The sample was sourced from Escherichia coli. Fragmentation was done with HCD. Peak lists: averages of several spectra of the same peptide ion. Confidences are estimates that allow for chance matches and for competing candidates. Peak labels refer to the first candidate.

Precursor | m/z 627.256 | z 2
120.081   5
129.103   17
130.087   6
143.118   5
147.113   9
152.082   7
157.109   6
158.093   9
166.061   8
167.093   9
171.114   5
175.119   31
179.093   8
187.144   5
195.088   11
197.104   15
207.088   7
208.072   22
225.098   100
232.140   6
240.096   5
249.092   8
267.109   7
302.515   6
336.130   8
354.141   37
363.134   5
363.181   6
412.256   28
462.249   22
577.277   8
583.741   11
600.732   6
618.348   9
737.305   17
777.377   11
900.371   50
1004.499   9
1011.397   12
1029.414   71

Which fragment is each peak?
225.098 is b2; 1029.414 is y8; 900.371 is y7; 354.141 is b3; 175.119 is y1; 462.249 is y4; 737.305 is y6; 197.104 is a2; 1011.397 is y8-H2O; 583.741 is y9++; 158.093 is y1-NH3; 336.130 is b3-H2O; 577.277 is y5; 207.088 is b2-H2O; 267.109 is HE internal; 157.109 is y1-H2O; 232.140 is y2; 363.181 is y3

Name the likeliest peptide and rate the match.
#1 SHEYC(cam)DVMGR (high)

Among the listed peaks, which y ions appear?
y1, y2, y3, y4, y5, y6, y7, y8 and y9.

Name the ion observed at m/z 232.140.
m/z 232.140: y2, the last 2 residues (GR), charge 1+.